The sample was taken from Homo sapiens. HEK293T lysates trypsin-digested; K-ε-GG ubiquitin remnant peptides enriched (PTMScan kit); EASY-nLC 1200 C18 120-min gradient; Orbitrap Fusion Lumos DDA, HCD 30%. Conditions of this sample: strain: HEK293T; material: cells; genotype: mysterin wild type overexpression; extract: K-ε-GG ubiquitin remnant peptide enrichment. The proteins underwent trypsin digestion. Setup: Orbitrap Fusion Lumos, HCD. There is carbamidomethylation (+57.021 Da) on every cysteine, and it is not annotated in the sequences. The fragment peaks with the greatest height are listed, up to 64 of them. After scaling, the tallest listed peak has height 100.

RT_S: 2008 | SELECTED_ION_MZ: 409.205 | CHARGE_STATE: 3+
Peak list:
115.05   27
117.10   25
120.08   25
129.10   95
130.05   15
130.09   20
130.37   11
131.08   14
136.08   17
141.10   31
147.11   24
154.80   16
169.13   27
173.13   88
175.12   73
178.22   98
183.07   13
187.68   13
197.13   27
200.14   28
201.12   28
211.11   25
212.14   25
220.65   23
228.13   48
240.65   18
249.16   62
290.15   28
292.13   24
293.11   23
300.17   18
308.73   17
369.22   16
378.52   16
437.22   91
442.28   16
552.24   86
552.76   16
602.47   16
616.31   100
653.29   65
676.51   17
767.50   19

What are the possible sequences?
KAK[+114.0429]MTDFDR
Est. probability: 95%
Not ruled out: none

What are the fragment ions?
y1 +R: 175.12
y2 +D: 290.15
y3 +F: 437.22
y4 +D: 552.24
y5 +T: 653.29
b2 +KA: 200.14
b3 +K[+114.0429]: 442.28
Imm-F: 120.08

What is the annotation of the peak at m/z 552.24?
m/z 552.24: y4, the last 4 residues (DFDR), charge 1+.

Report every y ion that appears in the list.
y1, y2, y3, y4 and y5.

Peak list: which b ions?
b2 and b3.